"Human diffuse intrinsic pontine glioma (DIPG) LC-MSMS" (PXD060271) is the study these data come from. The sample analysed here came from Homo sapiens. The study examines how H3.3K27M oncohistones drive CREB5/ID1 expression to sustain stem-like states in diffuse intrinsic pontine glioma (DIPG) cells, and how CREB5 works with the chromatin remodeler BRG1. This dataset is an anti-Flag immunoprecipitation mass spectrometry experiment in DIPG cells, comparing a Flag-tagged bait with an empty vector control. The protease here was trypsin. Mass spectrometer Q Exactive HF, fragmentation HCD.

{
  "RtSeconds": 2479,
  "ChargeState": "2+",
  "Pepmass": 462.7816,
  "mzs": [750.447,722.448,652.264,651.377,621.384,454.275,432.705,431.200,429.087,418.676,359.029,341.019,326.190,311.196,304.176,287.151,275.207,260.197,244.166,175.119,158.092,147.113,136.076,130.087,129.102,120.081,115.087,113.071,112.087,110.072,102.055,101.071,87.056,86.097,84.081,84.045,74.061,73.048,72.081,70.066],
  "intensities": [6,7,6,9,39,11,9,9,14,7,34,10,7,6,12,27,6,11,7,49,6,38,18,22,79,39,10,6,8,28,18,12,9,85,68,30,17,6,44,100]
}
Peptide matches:
  FRPLHVR (45%)
  anything else (55%)
Precursor neutral mass: 923.549 Da
Annotated peaks: y1 175.119, y5 621.384, y5^2 311.196, b2 304.176, b5 651.377, b5^2 326.190, b6 750.447, y1-17 158.092, b2-17 287.151, a6 722.448, P immonium 70.066, V immonium 72.081, L/I immonium 86.097, H immonium 110.072, R-17 immonium 112.087, F immonium 120.081